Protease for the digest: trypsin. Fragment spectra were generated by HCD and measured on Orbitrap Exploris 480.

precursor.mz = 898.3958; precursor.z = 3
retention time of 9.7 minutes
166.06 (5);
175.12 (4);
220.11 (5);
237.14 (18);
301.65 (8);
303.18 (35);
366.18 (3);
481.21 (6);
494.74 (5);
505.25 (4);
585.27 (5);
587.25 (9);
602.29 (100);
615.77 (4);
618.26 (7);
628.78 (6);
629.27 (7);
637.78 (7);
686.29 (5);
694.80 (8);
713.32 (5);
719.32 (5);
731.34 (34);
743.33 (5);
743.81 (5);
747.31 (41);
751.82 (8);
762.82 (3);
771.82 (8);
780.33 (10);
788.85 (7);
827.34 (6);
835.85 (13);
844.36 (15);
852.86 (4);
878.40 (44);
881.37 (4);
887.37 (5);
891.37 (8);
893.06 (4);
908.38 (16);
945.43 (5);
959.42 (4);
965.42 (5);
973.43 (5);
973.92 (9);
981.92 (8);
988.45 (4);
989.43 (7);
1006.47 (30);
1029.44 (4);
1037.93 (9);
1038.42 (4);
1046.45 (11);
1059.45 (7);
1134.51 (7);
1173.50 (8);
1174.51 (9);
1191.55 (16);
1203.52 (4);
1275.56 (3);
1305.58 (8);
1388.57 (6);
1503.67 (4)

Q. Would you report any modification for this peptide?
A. Negative.

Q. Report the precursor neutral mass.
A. Result 2692.166 Da; calc: (m/z − 1.00728) × 3.

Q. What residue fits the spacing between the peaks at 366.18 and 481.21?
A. The spacing comes out at 115.03. That corresponds to aspartate (D), residue mass 115.03.

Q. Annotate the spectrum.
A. y(1) +R at 175.12, y(2) +Q at 303.18, y(4) +SD at 505.25, y(5) +P at 602.29, y(5)²⁺ at 301.65, y(6) +E at 731.34, y(7) +F at 878.40, y(8) +Q at 1006.47, y(10) +GQ at 1191.55, y(11) +N at 1305.58, b(2) +VH at 237.14, b(3) +E at 366.18, b(4) +D at 481.21, b(5) +H at 618.26, b(6) +E at 747.31, b(7) +P at 844.36, b(9) +TN at 1059.45, b(10) +N at 1173.50, b(10)²⁺ at 587.25, b(11)²⁺ +T at 637.78, b(12)²⁺ +N at 694.80, b(13)²⁺ +N at 751.82, b(14)²⁺ +G at 780.33, b(16)²⁺ +QQ at 908.38, b(17)²⁺ +F at 981.92, b(18)²⁺ +E at 1046.45, y(5)-NH3 at 585.27, y(6)-H2O at 713.32, y(8)-H2O at 988.45, y(8)-NH3 at 989.43, y(8)-H2O²⁺ at 494.74, y(10)-NH3 at 1174.51, y(13)-NH3 at 1503.67, y(17)-NH3²⁺ at 965.42, b(11)-H2O²⁺ at 628.78, b(11)-NH3²⁺ at 629.27, b(12)-NH3²⁺ at 686.29, b(14)-NH3²⁺ at 771.82, b(15)-NH3²⁺ at 835.85, b(18)-NH3²⁺ at 1037.93, a(6) at 719.32

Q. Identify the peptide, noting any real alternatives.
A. VHEDHEPTNNTNNGQQFEPSDQR [very strong, 99%]

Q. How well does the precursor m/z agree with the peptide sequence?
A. +5.8 ppm, based on a calculated m/z of 898.3905.

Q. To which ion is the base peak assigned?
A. The m/z 602.29 peak is y(5), meaning the last 5 residues (PSDQR), charge 1+.